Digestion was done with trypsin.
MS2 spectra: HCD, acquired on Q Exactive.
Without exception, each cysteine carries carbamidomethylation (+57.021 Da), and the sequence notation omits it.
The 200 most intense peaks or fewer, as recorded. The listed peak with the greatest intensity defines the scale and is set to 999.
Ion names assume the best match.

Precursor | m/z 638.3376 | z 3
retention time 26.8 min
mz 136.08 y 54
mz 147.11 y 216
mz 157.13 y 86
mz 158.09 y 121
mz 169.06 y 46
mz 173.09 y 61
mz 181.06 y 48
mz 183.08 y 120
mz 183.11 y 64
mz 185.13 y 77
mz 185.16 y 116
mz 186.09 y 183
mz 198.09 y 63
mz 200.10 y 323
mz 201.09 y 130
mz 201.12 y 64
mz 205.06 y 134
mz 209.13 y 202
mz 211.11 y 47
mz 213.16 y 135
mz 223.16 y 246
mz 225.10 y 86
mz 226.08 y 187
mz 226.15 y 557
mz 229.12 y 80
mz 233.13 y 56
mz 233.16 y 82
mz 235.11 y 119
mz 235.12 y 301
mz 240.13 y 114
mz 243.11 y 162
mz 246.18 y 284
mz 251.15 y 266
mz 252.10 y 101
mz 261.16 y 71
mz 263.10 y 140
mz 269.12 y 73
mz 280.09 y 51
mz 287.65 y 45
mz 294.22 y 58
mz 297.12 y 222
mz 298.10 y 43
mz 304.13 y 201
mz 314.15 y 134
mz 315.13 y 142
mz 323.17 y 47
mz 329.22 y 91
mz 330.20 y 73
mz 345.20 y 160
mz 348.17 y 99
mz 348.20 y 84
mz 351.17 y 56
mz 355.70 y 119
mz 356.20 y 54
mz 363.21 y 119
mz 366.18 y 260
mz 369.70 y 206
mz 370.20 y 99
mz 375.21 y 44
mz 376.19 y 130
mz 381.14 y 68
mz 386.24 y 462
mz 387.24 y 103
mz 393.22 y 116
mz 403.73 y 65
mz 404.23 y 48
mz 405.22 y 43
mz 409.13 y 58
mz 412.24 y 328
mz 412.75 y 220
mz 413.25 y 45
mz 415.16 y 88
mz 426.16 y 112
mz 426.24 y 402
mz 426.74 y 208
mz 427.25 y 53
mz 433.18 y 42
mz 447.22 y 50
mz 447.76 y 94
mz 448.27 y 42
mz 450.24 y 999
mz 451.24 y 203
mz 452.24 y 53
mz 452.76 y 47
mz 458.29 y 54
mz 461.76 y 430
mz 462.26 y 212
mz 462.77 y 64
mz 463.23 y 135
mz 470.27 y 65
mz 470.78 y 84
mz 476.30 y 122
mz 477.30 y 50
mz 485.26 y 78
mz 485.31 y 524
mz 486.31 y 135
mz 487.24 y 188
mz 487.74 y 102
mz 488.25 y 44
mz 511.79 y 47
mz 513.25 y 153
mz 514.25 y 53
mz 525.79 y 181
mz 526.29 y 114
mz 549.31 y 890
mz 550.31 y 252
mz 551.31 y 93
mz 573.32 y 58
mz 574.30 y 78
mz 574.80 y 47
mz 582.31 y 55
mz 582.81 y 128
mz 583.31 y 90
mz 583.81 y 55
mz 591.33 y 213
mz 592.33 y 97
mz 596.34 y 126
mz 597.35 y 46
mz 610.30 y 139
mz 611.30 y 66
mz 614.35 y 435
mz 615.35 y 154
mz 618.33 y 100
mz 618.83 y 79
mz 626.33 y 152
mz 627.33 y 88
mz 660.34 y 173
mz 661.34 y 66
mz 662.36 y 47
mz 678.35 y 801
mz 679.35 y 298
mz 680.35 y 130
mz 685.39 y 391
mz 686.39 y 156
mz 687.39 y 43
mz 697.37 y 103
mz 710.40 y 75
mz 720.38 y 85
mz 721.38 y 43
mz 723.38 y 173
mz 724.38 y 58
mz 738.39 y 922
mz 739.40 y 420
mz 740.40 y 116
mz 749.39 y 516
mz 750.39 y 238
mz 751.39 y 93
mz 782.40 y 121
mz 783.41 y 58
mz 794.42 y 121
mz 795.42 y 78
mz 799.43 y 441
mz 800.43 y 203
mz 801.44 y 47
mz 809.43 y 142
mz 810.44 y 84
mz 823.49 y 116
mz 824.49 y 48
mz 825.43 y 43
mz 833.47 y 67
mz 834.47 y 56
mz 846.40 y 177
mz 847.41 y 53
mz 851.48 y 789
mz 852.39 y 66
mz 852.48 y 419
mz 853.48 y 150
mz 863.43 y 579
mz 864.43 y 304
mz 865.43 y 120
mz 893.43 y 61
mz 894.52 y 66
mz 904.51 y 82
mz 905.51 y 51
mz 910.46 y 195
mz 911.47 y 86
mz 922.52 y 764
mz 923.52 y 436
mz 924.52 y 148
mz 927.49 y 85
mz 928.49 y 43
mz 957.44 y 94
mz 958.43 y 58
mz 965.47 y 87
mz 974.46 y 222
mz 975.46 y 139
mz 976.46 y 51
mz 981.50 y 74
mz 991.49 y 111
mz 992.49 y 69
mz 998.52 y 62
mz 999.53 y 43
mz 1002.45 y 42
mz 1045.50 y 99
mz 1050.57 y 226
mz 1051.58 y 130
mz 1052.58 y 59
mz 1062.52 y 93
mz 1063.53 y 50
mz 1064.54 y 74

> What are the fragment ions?
y_1 +K at 147.11; y_2 +V at 246.18; y_3 +M(+15.99) at 393.22; y_4 +G at 450.24; y_5 +V at 549.31; y_6 +E at 678.35; y_7 +A at 749.39; y_8 +N at 863.43; y_9 +Q at 991.49; y_10 +A at 1062.52; b_2 +KP at 226.15; b_3 +H at 363.21; b_4 +I at 476.30; b_5 +D at 591.33; b_6 +F at 738.39; b_6++ at 369.70; b_7 +L at 851.48; b_7++ at 426.24; b_8 +A at 922.52; b_8++ at 461.76; b_9 +Q at 1050.57; b_9++ at 525.79; b_10++ +N at 582.81; b_11++ +A at 618.33; y_3-CH4SO at 329.22; y_3-H2O at 375.21; y_3-NH3 at 376.19; y_4-CH4SO at 386.24; y_5-CH4SO at 485.31; y_6-CH4SO at 614.35; y_6-H2O at 660.34; y_7-CH4SO at 685.39; y_8-CH4SO at 799.43; y_8-NH3 at 846.40; y_9-CH4SO at 927.49; y_9-NH3 at 974.46; y_9-H2O++ at 487.24; y_10-CH4SO at 998.52; y_10-NH3 at 1045.50; b_2-NH3 at 209.13; b_3-H2O at 345.20; b_4-H2O at 458.29; b_5-H2O at 573.32; b_5-NH3 at 574.30; b_5-NH3++ at 287.65; b_6-H2O at 720.38; b_7-H2O at 833.47; b_8-H2O at 904.51; b_8-H2O++ at 452.76; b_13-H2O++ at 723.38; a_6 at 710.40; a_7 at 823.49; a_8 at 894.52; LA-CO internal at 157.13; NA-CO internal at 158.09; AE-CO internal at 173.09; AE-H2O internal at 183.08; LA internal at 185.13; NA internal at 186.09; AQ internal at 200.10; AE internal at 201.09; ID-CO internal at 201.12; GM(+15.99) internal at 205.06; HI-CO internal at 223.16; ID internal at 229.12; FL-CO internal at 233.16; DF-CO internal at 235.11; PH internal at 235.12; QN internal at 243.11; HI internal at 251.15; FL internal at 261.16; DF internal at 263.10; NAE-H2O internal at 297.12; VGM(+15.99) internal at 304.13; AQN internal at 314.15; NAE internal at 315.13; PHI internal at 348.20; HID internal at 366.18; EVGM(+15.99) internal at 433.18; DFLA internal at 447.22; PHID internal at 463.23; HIDF internal at 513.25; PHIDF internal at 610.30; b_6++ M+1 at 370.20; y_4-CH4SO M+1 at 387.24; b_7++ M+1 at 426.74; b_7++ M+2 at 427.25; y_4 M+1 at 451.24; y_4 M+2 at 452.24; b_8++ M+1 at 462.26; b_8++ M+2 at 462.77; b_4 M+1 at 477.30; y_5-CH4SO M+1 at 486.31; y_9-H2O++ M+1 at 487.74; y_9-H2O++ M+2 at 488.25; HIDF internal M+1 at 514.25; b_9++ M+1 at 526.29; y_5 M+1 at 550.31; b_10++ M+1 at 583.31; b_10++ M+2 at 583.81; b_5 M+1 at 592.33; PHIDF internal M+1 at 611.30; y_6-CH4SO M+1 at 615.35; b_11++ M+1 at 618.83; y_6-H2O M+1 at 661.34; y_6 M+1 at 679.35; y_6 M+2 at 680.35; y_7-CH4SO M+1 at 686.39; y_7-CH4SO M+2 at 687.39; b_6-H2O M+1 at 721.38; b_6 M+1 at 739.40; b_6 M+2 at 740.40; y_7 M+1 at 750.39; y_7 M+2 at 751.39; y_8-CH4SO M+1 at 800.43; y_8-CH4SO M+2 at 801.44; a_7 M+1 at 824.49; b_7-H2O M+1 at 834.47; y_8-NH3 M+1 at 847.41; b_7 M+1 at 852.48; b_7 M+2 at 853.48; y_8 M+1 at 864.43; y_8 M+2 at 865.43; b_8-H2O M+1 at 905.51; b_8 M+1 at 923.52; b_8 M+2 at 924.52; y_9-CH4SO M+1 at 928.49; y_9-NH3 M+1 at 975.46; y_9-NH3 M+2 at 976.46; y_9 M+1 at 992.49; y_10-CH4SO M+1 at 999.53; b_9 M+1 at 1051.58; b_9 M+2 at 1052.58; y_10 M+1 at 1063.53

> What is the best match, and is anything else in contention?
KPHIDFLAQNAEVGM(+15.99)VK - 99%

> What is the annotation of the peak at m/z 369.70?
m/z 369.70 is identified as b_6++, representing the first 6 residues (KPHIDF), charge 2+.

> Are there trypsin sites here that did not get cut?
None present.